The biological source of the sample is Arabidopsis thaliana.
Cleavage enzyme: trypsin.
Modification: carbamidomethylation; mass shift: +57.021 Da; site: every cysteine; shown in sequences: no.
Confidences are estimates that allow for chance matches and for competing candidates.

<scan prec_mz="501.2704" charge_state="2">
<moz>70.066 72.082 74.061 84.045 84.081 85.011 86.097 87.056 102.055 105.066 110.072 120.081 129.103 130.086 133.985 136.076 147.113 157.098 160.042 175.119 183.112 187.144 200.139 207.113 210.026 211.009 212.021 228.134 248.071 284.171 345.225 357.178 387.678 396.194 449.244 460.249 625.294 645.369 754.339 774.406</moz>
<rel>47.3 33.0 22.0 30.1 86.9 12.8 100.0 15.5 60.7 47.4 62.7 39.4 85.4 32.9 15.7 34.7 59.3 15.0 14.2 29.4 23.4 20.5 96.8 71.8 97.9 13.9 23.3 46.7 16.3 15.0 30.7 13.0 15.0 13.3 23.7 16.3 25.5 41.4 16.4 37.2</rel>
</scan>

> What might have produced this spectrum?
NLEGKDLGR, probability 0.95

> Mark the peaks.
y1	175.12
y3	345.23
y4	460.25
y6	645.37
y7	774.41
b2	228.13
b3	357.18
a1	87.06
a2	200.14
imm(E-18)	84.05
imm(K-17)	84.08
imm(L/I)	86.10
imm(E)	102.06

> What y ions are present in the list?
y1, y3, y4, y6 and y7.

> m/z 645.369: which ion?
Ion: y6. m/z: 645.369. Corresponds to the last 6 residues (GKDLGR), charge 1+.

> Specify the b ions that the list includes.
b2 and b3.